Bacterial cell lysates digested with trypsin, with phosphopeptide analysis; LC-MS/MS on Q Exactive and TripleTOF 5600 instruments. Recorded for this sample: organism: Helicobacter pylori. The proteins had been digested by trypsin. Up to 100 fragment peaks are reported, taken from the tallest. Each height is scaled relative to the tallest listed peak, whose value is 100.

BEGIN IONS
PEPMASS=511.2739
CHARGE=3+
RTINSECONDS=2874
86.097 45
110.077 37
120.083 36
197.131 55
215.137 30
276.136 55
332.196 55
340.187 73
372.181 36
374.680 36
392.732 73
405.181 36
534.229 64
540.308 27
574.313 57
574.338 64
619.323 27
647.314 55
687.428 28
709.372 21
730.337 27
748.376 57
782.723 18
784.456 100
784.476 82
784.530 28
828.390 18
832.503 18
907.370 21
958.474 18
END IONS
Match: FQEEITPIEIANK
Match confidence: 99%
Modifications: none
Molecular formula: C69H110N16O23
Calculated monoisotopic mass: 1530.7930 Da
Precursor error: +4.5 ppm
Matched intensity: 58%
Backbone bonds with an ion: 7 of 12
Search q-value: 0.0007
Measured neutral mass: 1530.800 Da
Order not shown by the fragments: F1-Q2, P7-I8, E9-I10, A11-K13
What each peak is: immonium L/I 86.097, immonium F 120.083, b2 276.136, y3 332.196, internal PIE 340.187, internal EEI 372.181, y7²⁺ 392.732, b3 405.181, b4 534.229, y5 574.313, b5 647.314, b6-H2O 730.337, y7 784.456, b7-NH3 828.390, b8 958.474